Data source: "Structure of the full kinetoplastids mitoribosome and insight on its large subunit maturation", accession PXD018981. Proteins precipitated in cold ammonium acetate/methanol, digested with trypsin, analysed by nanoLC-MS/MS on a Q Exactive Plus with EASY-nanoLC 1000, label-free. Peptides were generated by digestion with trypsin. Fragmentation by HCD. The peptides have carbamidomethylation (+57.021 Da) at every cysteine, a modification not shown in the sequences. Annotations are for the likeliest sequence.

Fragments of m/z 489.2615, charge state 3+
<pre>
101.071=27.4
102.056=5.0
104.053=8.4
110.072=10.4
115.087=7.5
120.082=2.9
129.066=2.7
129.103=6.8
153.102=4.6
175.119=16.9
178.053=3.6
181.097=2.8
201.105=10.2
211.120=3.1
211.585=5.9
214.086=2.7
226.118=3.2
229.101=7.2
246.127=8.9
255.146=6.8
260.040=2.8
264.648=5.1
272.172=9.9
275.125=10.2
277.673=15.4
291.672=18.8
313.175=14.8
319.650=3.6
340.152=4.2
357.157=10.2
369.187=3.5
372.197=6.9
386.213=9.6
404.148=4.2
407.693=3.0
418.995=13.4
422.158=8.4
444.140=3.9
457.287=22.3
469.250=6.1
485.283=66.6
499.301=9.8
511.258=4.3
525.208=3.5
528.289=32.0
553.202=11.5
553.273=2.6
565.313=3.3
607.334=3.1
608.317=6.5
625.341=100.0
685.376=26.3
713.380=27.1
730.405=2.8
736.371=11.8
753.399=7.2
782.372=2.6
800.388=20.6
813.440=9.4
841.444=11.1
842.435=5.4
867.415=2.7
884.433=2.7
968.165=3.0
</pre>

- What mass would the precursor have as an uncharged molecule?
  The calculation (m/z − 1.00728) × 3 returns 1464.763 Da.

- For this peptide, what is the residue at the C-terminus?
  It is arginine (R).

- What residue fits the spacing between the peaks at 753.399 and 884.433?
  The residue mass of methionine (M) is 131.040, which matches the gap of 131.034.

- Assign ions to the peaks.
  101.071: Q immonium | 104.053: M immonium | 175.119: y1 | 201.105: internal-PM-CO | 211.120: b2-NH3 | 226.118: internal-QP | 229.101: internal-PM | 264.648: y4++ | 291.672: b6++ | 313.175: y5++ | 357.157: internal-PMQ | 372.197: b4 | 457.287: a5 | 485.283: b5 | 511.258: y4-NH3 | 528.289: y4 | 565.313: b6-NH3 | 608.317: y5-NH3 | 625.341: y5 | 713.380: b7 | 736.371: y6-NH3 | 753.399: y6 | 867.415: y7-NH3 | 884.433: y7

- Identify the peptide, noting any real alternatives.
  ARSGIPMQPPQQR (confident, 99%)
Probably co-isolated: HHM(ox)MIDGEINPR (3+), giving 272.172: y2 | 275.125: b2 | 386.213: y3 | 422.158: b3 | 499.301: y4 | 553.202: b4 | 800.388: y7